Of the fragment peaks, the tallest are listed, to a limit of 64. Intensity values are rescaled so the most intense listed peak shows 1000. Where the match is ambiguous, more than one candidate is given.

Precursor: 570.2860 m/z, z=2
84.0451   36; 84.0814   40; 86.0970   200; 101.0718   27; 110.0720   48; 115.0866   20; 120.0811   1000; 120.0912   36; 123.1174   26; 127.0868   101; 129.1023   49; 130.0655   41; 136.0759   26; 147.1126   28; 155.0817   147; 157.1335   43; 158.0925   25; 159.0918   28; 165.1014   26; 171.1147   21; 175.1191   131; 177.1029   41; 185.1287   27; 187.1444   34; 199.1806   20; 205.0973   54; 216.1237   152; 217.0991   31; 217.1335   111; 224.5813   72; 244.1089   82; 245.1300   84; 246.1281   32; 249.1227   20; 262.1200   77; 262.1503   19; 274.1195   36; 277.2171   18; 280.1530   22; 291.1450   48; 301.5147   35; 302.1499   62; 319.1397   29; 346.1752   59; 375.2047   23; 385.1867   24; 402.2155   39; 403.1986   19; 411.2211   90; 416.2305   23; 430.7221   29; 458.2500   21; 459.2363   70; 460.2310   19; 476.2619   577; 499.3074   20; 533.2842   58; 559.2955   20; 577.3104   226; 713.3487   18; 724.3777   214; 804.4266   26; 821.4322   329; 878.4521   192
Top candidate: GGFGPFTPGFR
Match confidence: 99%
Runners-up: -
Modifications: none
Molecular formula: C55H74N14O13
Precursor error: +1.3 ppm
Explained intensity: 74%
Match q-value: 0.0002
Measured neutral mass: 1138.557 Da
Assignments:
mz,ion
120.0811,Imm-F
127.0868,internal-GP-CO
155.0817,internal-GP
158.0925,y1-NH3
175.1191,y1
177.1029,internal-GF-CO
205.0973,internal-GF
217.1335,internal-PF-CO
244.1089,b3-H2O
245.1300,internal-PF
249.1227,internal-FT
262.1200,b3
280.1530,y5-H2O 2+
291.1450,a4
302.1499,internal-FGP
319.1397,b4
346.1752,internal-PFT
402.2155,y7-H2O 2+
403.1986,internal-GPFT
411.2211,y7 2+
430.7221,y8-H2O 2+
458.2500,y4-H2O
459.2363,y4-NH3
476.2619,y4
559.2955,y5-H2O
577.3104,y5
724.3777,y6
821.4322,y7
878.4521,y8

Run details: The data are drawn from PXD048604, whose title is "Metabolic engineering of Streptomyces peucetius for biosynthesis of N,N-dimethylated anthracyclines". This sample is of Streptomyces peucetius subsp. caesius origin. Proteins were proteolysed with trypsin. The fragmentation method was HCD, and the measurements were made on Q Exactive HF.